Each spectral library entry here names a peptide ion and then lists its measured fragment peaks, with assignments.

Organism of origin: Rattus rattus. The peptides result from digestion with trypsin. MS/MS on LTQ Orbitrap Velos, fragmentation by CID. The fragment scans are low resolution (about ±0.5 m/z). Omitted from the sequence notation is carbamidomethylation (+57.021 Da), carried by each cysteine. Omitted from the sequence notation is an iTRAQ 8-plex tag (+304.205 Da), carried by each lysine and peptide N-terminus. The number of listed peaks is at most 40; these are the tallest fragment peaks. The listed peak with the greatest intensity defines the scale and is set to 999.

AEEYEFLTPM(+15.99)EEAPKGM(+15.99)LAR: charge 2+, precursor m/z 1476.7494
m_z:505.23, I:65, label:b2
m_z:634.35, I:125, label:b3
m_z:797.53, I:96, label:b4
m_z:926.55, I:220, label:b5
m_z:927.55, I:69, label:b5+i
m_z:1028.71, I:141
m_z:1073.60, I:313, label:b6
m_z:1074.60, I:128, label:b6+i
m_z:1092.76, I:59, label:y7
m_z:1099.73, I:102
m_z:1163.68, I:67, label:y8
m_z:1186.63, I:302, label:b7
m_z:1187.61, I:125, label:b7+i
m_z:1243.62, I:114
m_z:1269.64, I:231, label:b8-18
m_z:1270.64, I:140, label:b8-18+i
m_z:1287.63, I:193, label:b8
m_z:1288.64, I:131, label:b8+i
m_z:1336.00, I:77
m_z:1403.96, I:103
m_z:1413.04, I:795
m_z:1413.82, I:137
m_z:1435.96, I:180
m_z:1445.02, I:999
m_z:1445.79, I:437
m_z:1537.81, I:316
m_z:1538.83, I:167
m_z:1601.83, I:393
m_z:1602.82, I:227
m_z:1603.78, I:67
m_z:1638.82, I:98
m_z:1639.88, I:71
m_z:1665.78, I:190, label:y12
m_z:1666.82, I:181, label:y12+i
m_z:1667.84, I:58
m_z:1702.87, I:127
m_z:1703.83, I:83
m_z:1766.92, I:85, label:y13
m_z:1767.91, I:59, label:y13+i
m_z:1860.95, I:62, label:b13
Assignment confidence: almost certain

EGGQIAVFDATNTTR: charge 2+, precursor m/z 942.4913
m_z:434.26, I:261, label:b1
m_z:491.26, I:87, label:y4 or b2
m_z:548.30, I:77, label:b3
m_z:619.31, I:56
m_z:648.37, I:56, label:a4
m_z:663.37, I:999, label:y6
m_z:664.40, I:189, label:y6+i
m_z:676.38, I:410, label:b4
m_z:677.44, I:74, label:b4+i
m_z:761.57, I:103, label:a5
m_z:778.43, I:120, label:y7
m_z:789.49, I:305, label:b5
m_z:790.50, I:70, label:b5+i
m_z:860.55, I:388, label:b6
m_z:861.55, I:94, label:b6+i
m_z:959.58, I:224, label:b7
m_z:960.55, I:76, label:b7+i
m_z:1024.53, I:228, label:y9
m_z:1025.57, I:104, label:y9+i
m_z:1095.57, I:430, label:y10
m_z:1096.54, I:212, label:y10+i
m_z:1106.64, I:99, label:b8
m_z:1107.60, I:56, label:b8+i
m_z:1208.64, I:182, label:y11
m_z:1209.60, I:93, label:y11+i
m_z:1221.64, I:428, label:b9
m_z:1222.62, I:222, label:b9+i
m_z:1336.68, I:52, label:y12
m_z:1393.72, I:96, label:y13 or b11
m_z:1394.60, I:54
m_z:1450.70, I:389, label:y14
m_z:1451.69, I:262, label:y14+i
m_z:1561.77, I:72
m_z:1562.69, I:66
m_z:1579.68, I:381
m_z:1580.67, I:273
m_z:1581.66, I:61
m_z:1665.70, I:96
m_z:1666.67, I:77
m_z:1739.79, I:52
Assignment confidence: almost certain

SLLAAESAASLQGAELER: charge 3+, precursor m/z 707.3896
m_z:304.30, I:86, label:y2
m_z:417.41, I:227, label:y3
m_z:445.53, I:74, label:b6^2
m_z:479.99, I:184
m_z:489.07, I:77, label:b7^2
m_z:515.50, I:549
m_z:524.51, I:187, label:b8^2
m_z:528.36, I:94, label:y4-18 or y10-18^2
m_z:546.37, I:385, label:y4
m_z:547.39, I:108, label:y4+i
m_z:560.08, I:393, label:b9^2
m_z:594.59, I:618, label:b10-18^2
m_z:603.59, I:236, label:b10^2
m_z:617.46, I:194, label:y5
m_z:618.51, I:213, label:b3
m_z:619.66, I:74, label:b3+i
m_z:651.18, I:621, label:b11-18^2
m_z:674.48, I:999, label:y6
m_z:675.49, I:321, label:y6+i
m_z:752.75, I:556, label:b13^2
m_z:753.56, I:76
m_z:760.67, I:126, label:b5
m_z:785.51, I:89, label:y7-17
m_z:788.30, I:423, label:b14^2
m_z:802.55, I:762, label:y7
m_z:803.54, I:281, label:y7+i
m_z:852.79, I:243, label:b15^2
m_z:889.68, I:125, label:b6
m_z:909.35, I:224, label:b16^2
m_z:915.65, I:117, label:y8
m_z:958.64, I:80, label:b7-18
m_z:973.90, I:268, label:b17^2
m_z:1002.63, I:154, label:y9
m_z:1003.65, I:83, label:y9+i
m_z:1047.75, I:77, label:b8
m_z:1073.66, I:89, label:y10
m_z:1118.75, I:120, label:b9
m_z:1119.74, I:75, label:b9+i
m_z:1187.73, I:190
m_z:1188.75, I:115
Assignment confidence: almost certain